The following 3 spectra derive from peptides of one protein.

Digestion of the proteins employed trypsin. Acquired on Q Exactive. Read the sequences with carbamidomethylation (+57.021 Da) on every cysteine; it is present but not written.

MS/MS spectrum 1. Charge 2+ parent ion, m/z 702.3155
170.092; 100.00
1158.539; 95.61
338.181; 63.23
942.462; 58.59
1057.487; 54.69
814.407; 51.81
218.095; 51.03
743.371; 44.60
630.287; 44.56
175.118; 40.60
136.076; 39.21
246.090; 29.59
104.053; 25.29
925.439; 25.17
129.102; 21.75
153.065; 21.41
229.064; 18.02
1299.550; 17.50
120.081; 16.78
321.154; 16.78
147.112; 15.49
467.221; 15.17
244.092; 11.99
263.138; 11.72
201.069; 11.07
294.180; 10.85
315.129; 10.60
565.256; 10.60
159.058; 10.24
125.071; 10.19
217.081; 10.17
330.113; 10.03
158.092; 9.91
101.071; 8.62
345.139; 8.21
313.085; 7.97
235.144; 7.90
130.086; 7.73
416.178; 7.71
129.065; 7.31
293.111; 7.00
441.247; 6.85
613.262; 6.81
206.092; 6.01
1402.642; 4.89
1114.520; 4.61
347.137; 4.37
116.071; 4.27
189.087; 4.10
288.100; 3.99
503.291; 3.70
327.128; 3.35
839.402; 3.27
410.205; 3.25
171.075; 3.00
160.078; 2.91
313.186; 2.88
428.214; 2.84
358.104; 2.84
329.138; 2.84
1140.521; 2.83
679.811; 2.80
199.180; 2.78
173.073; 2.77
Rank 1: NMTDQALYEYR (0.99)
Assignments: y1 (175.118), y2 (338.181), y3 (467.221), y4 (630.287), y5 (743.371), y6 (814.407), y7 (942.462), y8 (1057.487), y9 (1158.539), b2 (246.090), b3 (347.137), y1-NH3 (158.092), y2-NH3 (321.154), y4-NH3 (613.262), y7-NH3 (925.439), y9-H2O (1140.521), b2-NH3 (229.064), b3-NH3 (330.113), a2 (218.095), int. TD-CO (189.087), int. TD (217.081), int. DQ (244.092), int. YE (293.111), int. QAL (313.186), int. DQA (315.129), int. TDQ-H2O (327.128), int. TDQ (345.139), int. TDQA (416.178), int. DQAL (428.214), imm(Q) (101.071), imm(M) (104.053), imm(Y) (136.076)

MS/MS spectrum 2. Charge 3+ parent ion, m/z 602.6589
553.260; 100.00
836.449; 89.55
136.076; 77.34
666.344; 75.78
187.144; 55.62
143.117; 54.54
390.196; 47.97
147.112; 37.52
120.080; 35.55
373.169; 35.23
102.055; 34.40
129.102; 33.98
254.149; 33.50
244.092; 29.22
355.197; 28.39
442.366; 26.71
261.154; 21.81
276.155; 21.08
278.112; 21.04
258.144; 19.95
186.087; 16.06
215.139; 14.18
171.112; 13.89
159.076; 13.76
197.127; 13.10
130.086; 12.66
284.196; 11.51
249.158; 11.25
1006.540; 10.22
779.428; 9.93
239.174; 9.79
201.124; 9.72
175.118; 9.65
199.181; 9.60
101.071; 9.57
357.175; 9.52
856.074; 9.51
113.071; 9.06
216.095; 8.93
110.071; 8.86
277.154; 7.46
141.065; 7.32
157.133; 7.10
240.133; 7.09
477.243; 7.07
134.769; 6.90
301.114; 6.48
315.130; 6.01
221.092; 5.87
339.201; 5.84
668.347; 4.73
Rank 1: GTLTIANEGIGLLYNEK (0.99)
Assignments: y1 (147.112), y2 (276.155), y3 (390.196), y4 (553.260), y5 (666.344), y6 (779.428), y7 (836.449), b2 (159.076), y1-H2O (129.102), y1-NH3 (130.086), y2-H2O (258.144), y3-NH3 (373.169), b2-H2O (141.065), b3-H2O (254.149), b4-H2O (355.197), int. GI-CO (143.117), int. GI (171.112), int. AN (186.087), int. TL-CO (187.144), int. TL-H2O (197.127), int. TL (215.139), int. NE (244.092), int. LY-CO (249.158), int. LY (277.154), int. YN (278.112), int. IGL (284.196), int. NEG (301.114), int. ANE (315.130), int. EGIG (357.175), imm(E) (102.055), imm(Y) (136.076)

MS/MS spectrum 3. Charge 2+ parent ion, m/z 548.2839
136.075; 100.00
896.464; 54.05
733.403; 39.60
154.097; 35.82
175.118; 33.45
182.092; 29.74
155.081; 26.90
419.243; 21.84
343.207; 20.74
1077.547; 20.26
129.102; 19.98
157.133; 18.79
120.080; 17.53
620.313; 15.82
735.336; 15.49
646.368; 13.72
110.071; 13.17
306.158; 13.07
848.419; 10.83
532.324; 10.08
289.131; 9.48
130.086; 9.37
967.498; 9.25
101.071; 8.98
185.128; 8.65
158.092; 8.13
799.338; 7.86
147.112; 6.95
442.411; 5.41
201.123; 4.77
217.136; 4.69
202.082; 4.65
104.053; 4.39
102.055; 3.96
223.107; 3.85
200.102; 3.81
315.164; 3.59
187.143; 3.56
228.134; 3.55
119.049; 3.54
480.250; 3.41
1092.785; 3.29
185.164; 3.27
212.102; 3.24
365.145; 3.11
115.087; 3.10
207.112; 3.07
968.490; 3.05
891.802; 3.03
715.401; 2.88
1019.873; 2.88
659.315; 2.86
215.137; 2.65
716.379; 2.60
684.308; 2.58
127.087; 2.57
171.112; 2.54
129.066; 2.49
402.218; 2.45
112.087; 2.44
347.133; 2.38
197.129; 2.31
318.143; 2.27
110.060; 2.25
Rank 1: QAYSNILMR (0.99)
Assignments: y1 (175.118), y2 (306.158), y3 (419.243), y4 (532.324), y5 (646.368), y6 (733.403), y7 (896.464), y8 (967.498), b2 (200.102), y1-NH3 (158.092), y2-NH3 (289.131), y3-NH3 (402.218), y6-NH3 (716.379), b2-H2O (182.092), b6-H2O (659.315), a1 (101.071), int. SN (202.082), int. NI (228.134), int. SNI (315.164), int. YSN-H2O (347.133), int. YSN (365.145), imm(M) (104.053), imm(R-NH3) (112.087), imm(Y) (136.075)

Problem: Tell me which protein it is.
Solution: Tetratricopeptide repeat protein (HMPREF9195_01450, A0AA87TER6, Treponema medium).

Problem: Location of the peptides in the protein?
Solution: NMTDQALYEYR (333-343), QAYSNILMR (357-365), GTLTIANEGIGLLYNEK (574-590).

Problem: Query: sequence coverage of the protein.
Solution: They cover 6% of the protein, 37 of its 664 residues.